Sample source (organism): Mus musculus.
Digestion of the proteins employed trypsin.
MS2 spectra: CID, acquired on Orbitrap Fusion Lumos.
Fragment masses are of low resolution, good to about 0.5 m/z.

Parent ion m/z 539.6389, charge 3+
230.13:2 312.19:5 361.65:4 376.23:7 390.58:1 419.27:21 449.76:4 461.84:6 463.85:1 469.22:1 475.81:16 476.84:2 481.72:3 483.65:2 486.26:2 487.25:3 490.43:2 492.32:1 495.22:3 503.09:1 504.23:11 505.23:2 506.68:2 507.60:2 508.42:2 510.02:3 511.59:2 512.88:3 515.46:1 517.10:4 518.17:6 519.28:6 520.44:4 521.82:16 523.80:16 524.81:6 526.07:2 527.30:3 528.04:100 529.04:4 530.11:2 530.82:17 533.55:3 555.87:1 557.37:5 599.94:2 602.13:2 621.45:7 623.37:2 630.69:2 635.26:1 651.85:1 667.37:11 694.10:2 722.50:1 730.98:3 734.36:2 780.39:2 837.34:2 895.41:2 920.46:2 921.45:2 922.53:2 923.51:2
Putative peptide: (+229.16)-QHQVDIYQK(+229.16)
Match confidence: good
Modifications: a TMT 6/10/11-plex tag on the N-terminus and a TMT 6/10/11-plex tag on K9; Monoisotopic mass: 1615.9088 Da; Intensity explained: 25%; Cleavages seen: 7 of 8; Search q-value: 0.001; Precursor neutral mass: 1615.895 Da; Cleavage: one end was not made by the enzyme
Annotated peaks: 376.23 y1, 504.23 y2, 667.37 y3, 895.41 y5, 495.22 b2, 312.19 b3++, 361.65 b4++, 419.27 b5++, 475.81 b6++, 557.37 b7++, 487.25 y2-NH3, 505.23 y2 13C